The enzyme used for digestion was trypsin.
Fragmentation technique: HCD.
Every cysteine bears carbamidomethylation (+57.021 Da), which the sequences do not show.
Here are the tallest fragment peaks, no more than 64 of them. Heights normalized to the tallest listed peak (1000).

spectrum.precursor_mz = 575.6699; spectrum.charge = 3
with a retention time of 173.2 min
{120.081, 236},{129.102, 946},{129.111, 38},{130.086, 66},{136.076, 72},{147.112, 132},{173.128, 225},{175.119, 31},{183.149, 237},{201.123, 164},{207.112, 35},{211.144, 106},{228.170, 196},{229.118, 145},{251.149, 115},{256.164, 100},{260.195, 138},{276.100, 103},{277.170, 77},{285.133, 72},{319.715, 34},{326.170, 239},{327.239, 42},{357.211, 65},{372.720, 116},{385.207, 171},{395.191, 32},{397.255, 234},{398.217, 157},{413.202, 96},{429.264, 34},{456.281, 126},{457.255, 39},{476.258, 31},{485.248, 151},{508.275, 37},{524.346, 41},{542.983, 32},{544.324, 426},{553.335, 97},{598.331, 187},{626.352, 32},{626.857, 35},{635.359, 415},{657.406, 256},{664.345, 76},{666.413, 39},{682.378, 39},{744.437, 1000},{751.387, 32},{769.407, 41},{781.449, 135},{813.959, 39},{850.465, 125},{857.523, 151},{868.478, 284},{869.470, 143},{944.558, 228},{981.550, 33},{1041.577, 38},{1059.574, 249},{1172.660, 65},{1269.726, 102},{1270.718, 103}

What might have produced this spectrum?
VKVEPLDSLSLFHLK
Match confidence: 0.99

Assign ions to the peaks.
120.081 -> F immonium, 129.102 -> y1-H2O, 130.086 -> y1-NH3, 147.112 -> y1, 173.128 -> internal SL-CO, 201.123 -> internal SL, 211.144 -> b2-NH3, 228.170 -> b2, 229.118 -> internal VE, 251.149 -> internal HL, 260.195 -> y2, 277.170 -> b5 2+, 285.133 -> internal FH, 326.170 -> internal VEP, 327.239 -> b3, 357.211 -> internal KVE, 372.720 -> y6 2+, 397.255 -> y3, 398.217 -> internal LFH, 413.202 -> internal PLDS, 429.264 -> y7 2+, 456.281 -> b4, 485.248 -> internal SLFH, 544.324 -> y4, 553.335 -> b5, 626.352 -> y11-H2O 2+, 626.857 -> y11-NH3 2+, 635.359 -> y11 2+, 657.406 -> y5, 666.413 -> b6, 744.437 -> y6, 781.449 -> b7, 850.465 -> b8-H2O, 857.523 -> y7, 868.478 -> b8, 944.558 -> y8, 981.550 -> b9, 1041.577 -> y9-H2O, 1059.574 -> y9, 1172.660 -> y10, 1269.726 -> y11

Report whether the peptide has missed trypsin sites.
No cut occurred after K2, so the count is 1.

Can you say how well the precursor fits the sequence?
The theoretical value, m/z 575.6697, yields a relative error of +0.4 ppm.

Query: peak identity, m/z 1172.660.
It is y10 at m/z 1172.660: the last 10 residues (LDSLSLFHLK), charge 1+.

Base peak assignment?
The peak at m/z 744.437 is assigned to y6, which represents the last 6 residues (SLFHLK), charge 1+.